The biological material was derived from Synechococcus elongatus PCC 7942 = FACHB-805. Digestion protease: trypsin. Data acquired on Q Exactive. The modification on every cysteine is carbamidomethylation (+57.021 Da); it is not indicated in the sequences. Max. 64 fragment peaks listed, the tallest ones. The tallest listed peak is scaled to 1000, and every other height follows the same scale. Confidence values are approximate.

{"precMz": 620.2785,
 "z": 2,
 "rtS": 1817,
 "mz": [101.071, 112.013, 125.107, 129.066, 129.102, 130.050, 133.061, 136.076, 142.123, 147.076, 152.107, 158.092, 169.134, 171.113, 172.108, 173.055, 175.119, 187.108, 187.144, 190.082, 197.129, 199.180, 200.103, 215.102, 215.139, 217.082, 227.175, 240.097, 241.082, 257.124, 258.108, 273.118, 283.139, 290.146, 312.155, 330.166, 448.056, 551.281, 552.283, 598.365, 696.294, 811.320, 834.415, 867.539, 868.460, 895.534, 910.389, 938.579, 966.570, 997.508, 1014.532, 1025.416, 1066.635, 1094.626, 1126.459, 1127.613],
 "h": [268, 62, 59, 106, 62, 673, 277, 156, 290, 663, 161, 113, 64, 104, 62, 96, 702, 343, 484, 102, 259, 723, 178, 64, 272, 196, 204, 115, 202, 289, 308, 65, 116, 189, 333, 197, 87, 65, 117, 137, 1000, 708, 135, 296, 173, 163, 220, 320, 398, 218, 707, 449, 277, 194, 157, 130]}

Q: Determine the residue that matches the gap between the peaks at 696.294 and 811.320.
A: The spacing of 115.026 matches aspartate (D), whose residue mass is 115.027.

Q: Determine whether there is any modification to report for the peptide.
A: No, none.

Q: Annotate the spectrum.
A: y1 +R (175.119), y2 +D (290.146), y6 (696.294), y7 +D (811.320), y8 +V (910.389), y9 +D (1025.416), y10 +T (1126.459), b2 +LT (215.139), b3 +D (330.166), y1-NH3 (158.092), y2-NH3 (273.118), b2-H2O (197.129), b3-H2O (312.155), a2 (187.144), imm. Y (136.076)

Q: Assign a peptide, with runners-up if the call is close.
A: LTDVDGGYEDR
Assignment confidence: 99%

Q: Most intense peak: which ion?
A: What appears at m/z 696.294 is y6, namely the last 6 residues (GGYEDR), charge 1+.

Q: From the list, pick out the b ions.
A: b2 and b3.

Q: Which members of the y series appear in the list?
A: y1, y2, y6, y7, y8, y9 and y10.